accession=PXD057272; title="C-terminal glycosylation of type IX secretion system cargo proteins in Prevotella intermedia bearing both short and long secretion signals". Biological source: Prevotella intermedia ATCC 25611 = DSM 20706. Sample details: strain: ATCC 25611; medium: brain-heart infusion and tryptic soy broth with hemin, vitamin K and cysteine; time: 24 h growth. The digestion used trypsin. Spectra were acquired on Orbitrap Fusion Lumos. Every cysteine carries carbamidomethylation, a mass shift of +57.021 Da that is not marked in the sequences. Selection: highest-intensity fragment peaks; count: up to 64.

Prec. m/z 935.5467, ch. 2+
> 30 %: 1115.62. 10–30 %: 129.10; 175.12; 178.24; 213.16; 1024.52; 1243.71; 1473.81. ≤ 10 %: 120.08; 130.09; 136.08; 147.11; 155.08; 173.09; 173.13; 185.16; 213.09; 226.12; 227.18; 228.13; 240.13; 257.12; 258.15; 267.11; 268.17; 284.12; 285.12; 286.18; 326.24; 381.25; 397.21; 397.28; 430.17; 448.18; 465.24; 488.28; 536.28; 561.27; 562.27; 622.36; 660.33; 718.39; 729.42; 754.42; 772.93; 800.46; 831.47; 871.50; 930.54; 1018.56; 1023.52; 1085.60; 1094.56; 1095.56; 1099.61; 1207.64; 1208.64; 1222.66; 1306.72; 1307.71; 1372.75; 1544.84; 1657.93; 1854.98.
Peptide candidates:
1. VLIATEKPFAAAAVE[+14.0157]GIR	probable
Formula: C86H144N22O24 | Monoisotopic mass: 1869.0724 Da | Bonds covered: 12 of 17 | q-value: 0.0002
Peak identities:
mz,ion
1115.62,y11
213.16,b2
1243.71,y12
1473.81,y14
175.12,y1
185.16,a2
1372.75,y13
1544.84,y15
240.13,internal EK-18
326.24,b3
871.50,y9
622.36,y12^2+
800.46,y8
754.42,b15-18^2+
1018.56,y10
268.17,internal IAT-18
120.08,immonium F
258.15,internal EK
729.42,y7
772.93,y15^2+
1657.93,y16
155.08,internal AT-18
488.28,y4
173.09,internal AT
227.18,internal LI
286.18,internal IAT
397.28,b4